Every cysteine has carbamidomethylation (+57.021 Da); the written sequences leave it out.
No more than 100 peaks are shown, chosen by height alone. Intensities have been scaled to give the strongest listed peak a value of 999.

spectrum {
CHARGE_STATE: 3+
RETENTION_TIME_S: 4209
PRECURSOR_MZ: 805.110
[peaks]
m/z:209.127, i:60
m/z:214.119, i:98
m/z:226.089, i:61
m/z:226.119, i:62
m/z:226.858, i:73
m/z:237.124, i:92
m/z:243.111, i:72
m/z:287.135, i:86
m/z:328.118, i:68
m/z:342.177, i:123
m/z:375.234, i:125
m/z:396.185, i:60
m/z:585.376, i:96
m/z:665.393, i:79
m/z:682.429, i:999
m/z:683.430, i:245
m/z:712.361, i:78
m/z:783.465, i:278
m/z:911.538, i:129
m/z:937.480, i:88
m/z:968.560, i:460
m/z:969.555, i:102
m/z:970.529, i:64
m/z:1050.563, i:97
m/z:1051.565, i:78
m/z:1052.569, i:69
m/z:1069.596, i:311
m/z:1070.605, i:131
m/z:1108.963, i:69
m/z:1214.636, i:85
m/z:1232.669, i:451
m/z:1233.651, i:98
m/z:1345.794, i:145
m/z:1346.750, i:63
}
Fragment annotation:
375.23 y3
585.38 y5
682.43 y6
783.47 y7
911.54 y8
968.56 y9
1069.60 y10
1232.67 y11
214.12 b2
342.18 b3
712.36 b7
665.39 y6-NH3
1214.64 y11-H2O
396.19 b4-NH3
937.48 b10-H2O
1050.56 b11-H2O
243.11 internal NQ
287.14 internal TGQ
683.43 y6 M+1
969.56 y9 M+1
1051.57 b11-H2O M+1
1052.57 b11-H2O M+2
1070.61 y10 M+1
Possible identities: {"VNQAGELAATLIYTGQTPPLVTR": "confident, 99%"}
Modified residues: none | Formula: C107H177N29O34 | Theoretical neutral mass: 2412.3013 Da | Share of listed intensity explained: 84% | Bonds covered: 11 of 22 | From protein: 5-demethoxyubiquinone hydroxylase, mitochondrial (COQ7, A0A8S8ZCW6) | Order not fixed by the main ion series: V1-N2, A4-L7, A8-I12, P19-L20, V21-R23

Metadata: Sample source (organism): Sordaria macrospora. The peptides come from proteins digested with trypsin. Tandem mass spectra were obtained on Q Exactive HF by means of HCD fragmentation.